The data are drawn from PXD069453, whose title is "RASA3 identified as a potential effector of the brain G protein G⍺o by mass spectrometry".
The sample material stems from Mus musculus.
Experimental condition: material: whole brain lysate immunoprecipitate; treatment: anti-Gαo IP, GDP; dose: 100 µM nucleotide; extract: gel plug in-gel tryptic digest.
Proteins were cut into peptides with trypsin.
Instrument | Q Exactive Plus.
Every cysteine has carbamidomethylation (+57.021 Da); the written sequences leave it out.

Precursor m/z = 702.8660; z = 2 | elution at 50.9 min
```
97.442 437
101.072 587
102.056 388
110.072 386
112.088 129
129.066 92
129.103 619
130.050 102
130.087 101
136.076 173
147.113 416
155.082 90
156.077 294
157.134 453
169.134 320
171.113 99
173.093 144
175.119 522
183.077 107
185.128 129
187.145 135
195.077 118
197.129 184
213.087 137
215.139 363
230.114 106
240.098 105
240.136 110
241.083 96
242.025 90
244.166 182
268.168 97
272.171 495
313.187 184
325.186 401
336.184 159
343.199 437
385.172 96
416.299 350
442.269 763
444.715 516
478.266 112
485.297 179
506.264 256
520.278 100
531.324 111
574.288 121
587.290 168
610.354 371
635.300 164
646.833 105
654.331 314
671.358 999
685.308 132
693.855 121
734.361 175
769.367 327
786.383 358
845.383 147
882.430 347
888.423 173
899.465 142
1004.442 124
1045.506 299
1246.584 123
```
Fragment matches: 175.119 [y1+ +R] | 272.171 [y2+ +P] | 485.297 [y4+ +GR] | 671.358 [y6+ +GQ[+0.9840]] | 336.184 [y6++] | 786.383 [y7+ +D] | 899.465 [y8+ +I] | 215.139 [b2+ +LT] | 343.199 [b3+ +Q] | 506.264 [b4+ +Y] | 734.361 [b6+ +ID] | 654.331 [y6-NH3+] | 769.367 [y7-NH3+] | 882.430 [y8-NH3+] | 1045.506 [y9-NH3+] | 587.290 [y10-NH3++] | 197.129 [b2-H2O+] | 325.186 [b3-H2O+] | 187.145 [a2+] | 478.266 [a4+] | 693.855 [prec-H2O++] | 230.114 [int(TQ)] | 101.072 [Imm-Q] | 112.088 [Imm-R-NH3] | 136.076 [Imm-Y]
Shortlist:
* LTQYIDGQ[+0.9840]GRPR (firm, 98%)
PTMs: deamidation on Q8
Share of listed intensity explained: 46%
Bond coverage: 8 of 11
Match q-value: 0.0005